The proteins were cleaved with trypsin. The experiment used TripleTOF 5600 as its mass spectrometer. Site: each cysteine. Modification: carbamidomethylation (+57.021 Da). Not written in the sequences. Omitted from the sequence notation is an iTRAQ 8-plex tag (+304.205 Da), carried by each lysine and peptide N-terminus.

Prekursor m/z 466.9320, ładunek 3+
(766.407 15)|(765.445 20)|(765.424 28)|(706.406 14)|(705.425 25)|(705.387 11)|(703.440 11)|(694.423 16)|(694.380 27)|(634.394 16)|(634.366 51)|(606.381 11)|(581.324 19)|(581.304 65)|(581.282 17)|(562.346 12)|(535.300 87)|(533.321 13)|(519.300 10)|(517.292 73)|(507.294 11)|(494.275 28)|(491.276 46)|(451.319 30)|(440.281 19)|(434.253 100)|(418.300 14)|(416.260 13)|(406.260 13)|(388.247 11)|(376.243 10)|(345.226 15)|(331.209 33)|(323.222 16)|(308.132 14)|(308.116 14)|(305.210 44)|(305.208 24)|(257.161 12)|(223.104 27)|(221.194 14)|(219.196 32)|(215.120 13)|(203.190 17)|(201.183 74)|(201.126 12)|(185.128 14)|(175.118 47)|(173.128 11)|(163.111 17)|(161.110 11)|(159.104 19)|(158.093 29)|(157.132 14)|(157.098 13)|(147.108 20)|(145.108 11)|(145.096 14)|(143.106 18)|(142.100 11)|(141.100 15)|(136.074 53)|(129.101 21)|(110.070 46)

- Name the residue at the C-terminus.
  Arginine (R).

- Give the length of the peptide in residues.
  Number of residues: 10.

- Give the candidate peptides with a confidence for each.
  ETVALSYGVR - confident

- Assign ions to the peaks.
  GV-CO internal	129.101
imm. Y	136.074
GV internal	157.098
AL-CO internal	157.132
y1-NH3	158.093
y1	175.118
AL internal	185.128
y2-NH3	257.161
cleaved tag	305.210
y3	331.209
a1	406.260
b1	434.253
y4	494.275
b2-H2O	517.292
b2	535.300
y5	581.304
a3	606.381
b3	634.366
y6	694.380
y7	765.424

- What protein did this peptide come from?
  AAA+ ATPase domain-containing protein (Ahy_A09g044176, A0A445BJM4), residues 263 to 272 (shared; other genes: 2).